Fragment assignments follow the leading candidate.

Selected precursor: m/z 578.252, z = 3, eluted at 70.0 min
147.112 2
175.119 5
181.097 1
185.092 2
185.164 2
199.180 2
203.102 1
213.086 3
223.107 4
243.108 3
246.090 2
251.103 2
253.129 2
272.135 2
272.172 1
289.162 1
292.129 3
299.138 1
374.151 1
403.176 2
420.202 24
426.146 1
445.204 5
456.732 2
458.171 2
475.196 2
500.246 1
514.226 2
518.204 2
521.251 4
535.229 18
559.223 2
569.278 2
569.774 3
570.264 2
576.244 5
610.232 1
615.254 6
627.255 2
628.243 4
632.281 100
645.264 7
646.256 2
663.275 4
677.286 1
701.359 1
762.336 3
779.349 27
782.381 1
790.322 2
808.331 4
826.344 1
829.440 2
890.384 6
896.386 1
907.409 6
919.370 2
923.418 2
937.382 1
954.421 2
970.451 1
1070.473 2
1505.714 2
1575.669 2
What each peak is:
175.12	y1 +R
289.16	y2 +N
420.20	y3 +M
535.23	y4 +D
632.28	y5 +P
779.35	y6 +F
907.41	y7 +Q
1070.47	y8 +Y
203.10	b2 +TT
445.20	b4 +QN
576.24	b5 +M
663.28	b6 +S
826.34	b7 +Y
272.14	y2-NH3
403.18	y3-NH3
518.20	y4-NH3
615.25	y5-NH3
890.38	y7-NH3
185.09	b2-H2O
559.22	b5-NH3
645.26	b6-H2O
646.26	b6-NH3
808.33	b7-H2O
213.09	internal PD
223.11	internal SY-CO
243.11	internal QN
246.09	internal NM
251.10	internal SY
292.13	internal YQ
374.15	internal QNM
458.17	internal PDMN
475.20	internal TQNM
Putative peptide: TTQNMSYQFPDMNR
How sure: 99%
Molecular formula: C72H109N21O25S2 | Theoretical neutral mass: 1731.7345 Da | Matched intensity: 81% | Bond coverage: 11 of 13 | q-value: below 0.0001 | Measured neutral mass: 1731.734 Da | Residues the ladder does not order: Q3-N4

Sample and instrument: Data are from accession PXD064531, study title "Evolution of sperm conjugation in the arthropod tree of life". Recorded for this sample: organism: Cuerna striata; material: spermatostyles (pooled from several males); extract: SDS-PAGE gel slice, in-gel tryptic digest; fraction: gel slice 2. Proteins were subjected to digestion with trypsin. The experiment used Orbitrap Fusion Lumos as its mass spectrometer.